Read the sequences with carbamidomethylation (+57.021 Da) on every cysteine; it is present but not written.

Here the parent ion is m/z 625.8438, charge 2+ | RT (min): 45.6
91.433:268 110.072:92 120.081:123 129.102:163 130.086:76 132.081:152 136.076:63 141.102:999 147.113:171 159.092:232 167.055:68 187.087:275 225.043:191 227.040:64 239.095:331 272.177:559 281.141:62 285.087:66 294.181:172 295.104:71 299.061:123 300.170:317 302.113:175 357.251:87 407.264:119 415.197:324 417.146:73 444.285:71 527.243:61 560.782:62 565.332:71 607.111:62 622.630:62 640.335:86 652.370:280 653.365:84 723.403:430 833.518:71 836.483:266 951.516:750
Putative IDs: {"LWDLASGTLFK": 0.99}
Molecular formula: C60H91N13O16; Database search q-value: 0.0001; Source protein: TAF5-like RNA polymerase II p300/CBP-associated factor-associated factor 65 kDa subunit 5L (Taf5l, Q91WQ5); Location: 494-504; Order not fixed by the main ion series: L1-W2, G7-T8
Explained peaks:
y1+: 147.11
y2+: 294.18
y3+: 407.26
y5+: 565.33
y6+: 652.37
y7+: 723.40
y8+: 836.48
y9+: 951.52
b2+: 300.17
b3+: 415.20
y1-H2O+: 129.10
y1-NH3+: 130.09
y10-NH3++: 560.78
a2+: 272.18
internal WD: 302.11
immonium F: 120.08
immonium W: 159.09

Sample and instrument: This one is from Mus musculus. Experimental condition: strain: B16F10; material: cells; genotype: stable expression of TurboID-MFN2; extract: streptavidin pull-down of biotinylated proteins. Proteolysis: trypsin. Instrument: Q Exactive (fragmentation by HCD).